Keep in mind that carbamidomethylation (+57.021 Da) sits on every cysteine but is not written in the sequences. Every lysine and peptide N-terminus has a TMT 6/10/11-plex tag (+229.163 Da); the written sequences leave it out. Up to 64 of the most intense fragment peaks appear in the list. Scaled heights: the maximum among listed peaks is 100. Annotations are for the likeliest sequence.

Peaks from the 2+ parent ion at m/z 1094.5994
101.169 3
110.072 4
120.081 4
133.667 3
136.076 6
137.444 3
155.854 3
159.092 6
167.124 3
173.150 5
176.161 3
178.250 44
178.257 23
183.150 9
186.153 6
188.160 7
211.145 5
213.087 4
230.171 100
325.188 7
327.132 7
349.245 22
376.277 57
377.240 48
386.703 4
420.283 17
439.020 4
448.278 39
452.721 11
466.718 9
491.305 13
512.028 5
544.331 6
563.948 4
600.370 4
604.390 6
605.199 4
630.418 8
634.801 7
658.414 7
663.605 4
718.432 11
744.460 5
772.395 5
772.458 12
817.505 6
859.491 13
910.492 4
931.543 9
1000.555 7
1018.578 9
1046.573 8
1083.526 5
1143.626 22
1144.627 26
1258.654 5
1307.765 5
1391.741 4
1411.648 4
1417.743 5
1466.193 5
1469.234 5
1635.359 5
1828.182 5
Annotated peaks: y1 376.277, y2 491.305, y3 604.390, y4 718.432, y5 817.505, y6 931.543, y7 1046.573, y8 1143.626, b1 377.240, b2 448.278, b4 658.414, b5 772.458, b6 859.491, a1 349.245, a2 420.283, a4 630.418, a5 744.460, int PL-CO 183.150, int PL 211.145, int PD 213.087, int PLN 325.188, int PDN 327.132, imm. F 120.081, imm. W 159.092, tag ion 230.171, y8 M+1 1144.627
Candidate sequences:
- FAPLNSWPDNVNLDK (99%)
Calculated mass: 2187.1730 Da
Mass error: +5.1 ppm
Species: Desulfitobacterium hafniense
Measured neutral mass: 2187.184 Da
Order taken from the database: P3-L4

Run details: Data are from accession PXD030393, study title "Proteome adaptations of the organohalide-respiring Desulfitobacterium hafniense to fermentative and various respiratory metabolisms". Organism of origin: Desulfitobacterium hafniense DCB-2. Sample conditions: strain: DCB-2; material: cells; extract: OFF-Gel peptide fraction; fraction: 01. Proteins were cut into peptides with trypsin. Data were collected with HCD fragmentation on Orbitrap Fusion Lumos.